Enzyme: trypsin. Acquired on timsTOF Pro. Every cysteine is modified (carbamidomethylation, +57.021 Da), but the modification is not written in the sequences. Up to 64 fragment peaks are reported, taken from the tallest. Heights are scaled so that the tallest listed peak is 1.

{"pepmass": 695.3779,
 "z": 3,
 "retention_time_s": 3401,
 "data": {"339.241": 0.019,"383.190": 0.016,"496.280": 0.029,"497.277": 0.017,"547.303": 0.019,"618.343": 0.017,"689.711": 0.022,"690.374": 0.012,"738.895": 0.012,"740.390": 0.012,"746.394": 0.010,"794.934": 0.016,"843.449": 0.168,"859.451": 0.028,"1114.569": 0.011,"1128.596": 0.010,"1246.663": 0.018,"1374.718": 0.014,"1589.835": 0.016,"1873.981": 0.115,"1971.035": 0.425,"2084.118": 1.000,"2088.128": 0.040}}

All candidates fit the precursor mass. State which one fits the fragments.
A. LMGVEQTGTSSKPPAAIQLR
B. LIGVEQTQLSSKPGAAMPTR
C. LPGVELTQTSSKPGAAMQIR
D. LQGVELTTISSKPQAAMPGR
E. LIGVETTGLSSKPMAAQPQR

Option C. Matched b and y ions: 1 for A, 1 for B, 11 for C, 1 for D and 1 for E.

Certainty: almost certain
Annotation: b5 496.280, y4 547.303, y5 618.343, parent-NH3+++ 689.711, y7 746.394, y15++ 794.934, y8 843.449, y16++ 859.451, y11-NH3 1128.596, y12 1246.663, y13 1374.718, y18 1873.981, y19 1971.035, parent 2084.118